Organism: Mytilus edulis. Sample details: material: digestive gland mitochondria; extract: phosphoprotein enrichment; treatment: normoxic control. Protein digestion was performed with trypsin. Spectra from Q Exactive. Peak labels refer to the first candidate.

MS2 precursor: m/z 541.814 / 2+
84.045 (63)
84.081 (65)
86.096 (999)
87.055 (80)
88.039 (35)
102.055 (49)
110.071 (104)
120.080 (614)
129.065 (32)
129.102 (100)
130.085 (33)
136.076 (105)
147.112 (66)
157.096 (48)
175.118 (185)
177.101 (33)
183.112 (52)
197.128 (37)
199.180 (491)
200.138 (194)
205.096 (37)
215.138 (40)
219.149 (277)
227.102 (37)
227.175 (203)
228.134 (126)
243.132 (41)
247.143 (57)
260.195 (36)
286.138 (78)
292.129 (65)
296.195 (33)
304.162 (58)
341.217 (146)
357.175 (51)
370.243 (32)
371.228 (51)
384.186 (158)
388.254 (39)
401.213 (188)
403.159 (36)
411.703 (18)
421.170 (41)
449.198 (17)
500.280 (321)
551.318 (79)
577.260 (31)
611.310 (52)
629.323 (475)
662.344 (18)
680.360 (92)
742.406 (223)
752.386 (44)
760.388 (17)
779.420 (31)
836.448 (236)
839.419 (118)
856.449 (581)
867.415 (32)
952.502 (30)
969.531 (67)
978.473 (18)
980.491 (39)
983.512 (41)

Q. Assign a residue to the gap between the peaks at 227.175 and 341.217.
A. The residue matching the gap of 114.042 is asparagine (N), residue mass 114.043.

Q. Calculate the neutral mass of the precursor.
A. Neutral mass = 2 × (m/z − 1.00728) = 1081.613 Da.

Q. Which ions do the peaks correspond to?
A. 175.118 is y1+; 304.162 is y2+; 401.213 is y3+; 500.280 is y4+; 629.323 is y5+; 742.406 is y6+; 856.449 is y7+; 969.531 is y8+; 227.175 is b2+; 341.217 is b3+; 384.186 is y3-NH3+; 611.310 is y5-H2O+; 839.419 is y7-NH3+; 952.502 is y8-NH3+; 199.180 is a2+; 197.128 is internal VP; 200.138 is internal LN-CO; 215.138 is internal IE-CO; 227.102 is internal PE; 228.134 is internal LN; 243.132 is internal IE; 357.175 is internal NIE; 84.045 is E-H2O immonium; 86.096 is L/I immonium; 87.055 is N immonium; 102.055 is E immonium

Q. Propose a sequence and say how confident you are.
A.
1) LLNIEVPER - 99%

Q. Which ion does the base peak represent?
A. Assignment for m/z 86.096: L/I immonium, i.e. the immonium ion of leucine or isoleucine.

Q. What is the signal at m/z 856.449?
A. m/z 856.449 corresponds to y7+, i.e. the last 7 residues (NIEVPER), charge 1+.

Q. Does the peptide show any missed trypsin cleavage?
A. No, none.